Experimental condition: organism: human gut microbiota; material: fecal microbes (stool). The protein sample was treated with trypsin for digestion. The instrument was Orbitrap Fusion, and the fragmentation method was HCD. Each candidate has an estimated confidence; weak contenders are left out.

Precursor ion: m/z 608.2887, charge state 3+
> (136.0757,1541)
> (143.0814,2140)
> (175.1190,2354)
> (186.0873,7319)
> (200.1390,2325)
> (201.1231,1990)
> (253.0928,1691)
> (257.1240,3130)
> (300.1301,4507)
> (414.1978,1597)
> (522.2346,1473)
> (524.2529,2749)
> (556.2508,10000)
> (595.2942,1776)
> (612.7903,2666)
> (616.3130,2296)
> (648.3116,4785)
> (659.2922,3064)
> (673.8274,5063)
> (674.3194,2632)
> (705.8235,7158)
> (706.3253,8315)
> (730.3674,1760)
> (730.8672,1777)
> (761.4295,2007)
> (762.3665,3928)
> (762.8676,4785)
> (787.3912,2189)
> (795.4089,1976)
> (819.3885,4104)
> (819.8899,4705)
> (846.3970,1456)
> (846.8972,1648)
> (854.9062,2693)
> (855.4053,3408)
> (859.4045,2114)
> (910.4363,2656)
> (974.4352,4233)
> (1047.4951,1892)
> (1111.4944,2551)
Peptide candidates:
1. [+43.0058]-AANLDAIHDTVHEM[+15.9949]AR | more likely than not, 80%
2. anything else | less likely, 20%
Identified fragments: 175.1190 y1, 186.0873 b2, 201.1231 internal TV, 253.0928 internal HD, 300.1301 b3, 414.1978 internal ANLD, 522.2346 y4, 524.2529 y9-CH4SO 2+, 556.2508 y9 2+, 595.2942 y5-CH4SO, 612.7903 y10 2+, 616.3130 y11-CH4SO 2+, 648.3116 y11 2+, 659.2922 y5, 673.8274 y12-CH4SO 2+, 705.8235 y12 2+, 706.3253 y12 2+ isotope, 730.3674 y13-CH4SO 2+, 730.8672 y13-CH4SO 2+ isotope, 762.3665 y13 2+, 762.8676 y13 2+ isotope, 787.3912 y14-CH4SO 2+, 795.4089 y7-CH4SO, 819.3885 y14 2+, 819.8899 y14 2+ isotope, 846.3970 y15-NH3 2+, 846.8972 y15-NH3 2+ isotope, 854.9062 y15 2+, 855.4053 y15 2+ isotope, 859.4045 y7, 910.4363 y8-CH4SO, 974.4352 y8, 1047.4951 y9-CH4SO, 1111.4944 y9